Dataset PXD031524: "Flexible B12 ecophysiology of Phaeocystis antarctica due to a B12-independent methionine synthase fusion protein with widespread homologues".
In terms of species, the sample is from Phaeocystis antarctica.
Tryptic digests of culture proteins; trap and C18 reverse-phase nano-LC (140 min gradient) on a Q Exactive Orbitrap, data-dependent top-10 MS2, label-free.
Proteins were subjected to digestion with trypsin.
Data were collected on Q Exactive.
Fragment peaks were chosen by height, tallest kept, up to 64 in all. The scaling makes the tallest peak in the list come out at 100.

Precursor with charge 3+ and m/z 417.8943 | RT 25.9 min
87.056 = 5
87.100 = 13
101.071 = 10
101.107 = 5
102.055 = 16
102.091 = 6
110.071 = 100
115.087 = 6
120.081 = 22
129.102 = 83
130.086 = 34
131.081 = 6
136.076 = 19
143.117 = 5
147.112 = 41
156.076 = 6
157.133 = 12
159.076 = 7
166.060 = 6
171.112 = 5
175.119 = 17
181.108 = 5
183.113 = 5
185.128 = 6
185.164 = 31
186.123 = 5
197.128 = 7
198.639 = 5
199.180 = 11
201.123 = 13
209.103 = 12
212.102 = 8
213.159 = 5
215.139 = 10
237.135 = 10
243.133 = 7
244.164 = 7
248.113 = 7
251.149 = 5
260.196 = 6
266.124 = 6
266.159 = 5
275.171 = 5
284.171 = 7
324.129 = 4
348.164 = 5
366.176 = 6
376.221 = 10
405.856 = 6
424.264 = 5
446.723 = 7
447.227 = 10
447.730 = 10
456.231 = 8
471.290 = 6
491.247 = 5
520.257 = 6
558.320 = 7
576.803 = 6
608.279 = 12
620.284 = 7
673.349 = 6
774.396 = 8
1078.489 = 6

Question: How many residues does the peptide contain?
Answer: The peptide is 12 residues long.

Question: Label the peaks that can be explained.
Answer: [(147.11, "y(1) +K"), (260.20, "y(2) +L"), (471.29, "y(4) +PN"), (558.32, "y(5) +S"), (673.35, "y(6) +D"), (774.40, "y(7) +T"), (456.23, "y(8)^2 +H"), (520.26, "y(10)^2 +GA"), (576.80, "y(11)^2 +L"), (213.16, "b(2) +VL"), (129.10, "y(1)-H2O"), (130.09, "y(1)-NH3"), (447.23, "y(8)-H2O^2"), (185.16, "a(2)"), (266.12, "internal GAH"), (87.06, "imm(N)"), (101.11, "imm(K)"), (110.07, "imm(H)"), (447.73, "y(8)-H2O^2+i")]

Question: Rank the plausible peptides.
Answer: VLGAHTDSPNLK (very high)
Probable co-eluting peptide: LLEVHADSGKEDTGAK, charge 4, m/z 418.21; its peaks: y(3) 275.17, y(5) 491.25, y(6) 620.28, y(11) 1078.49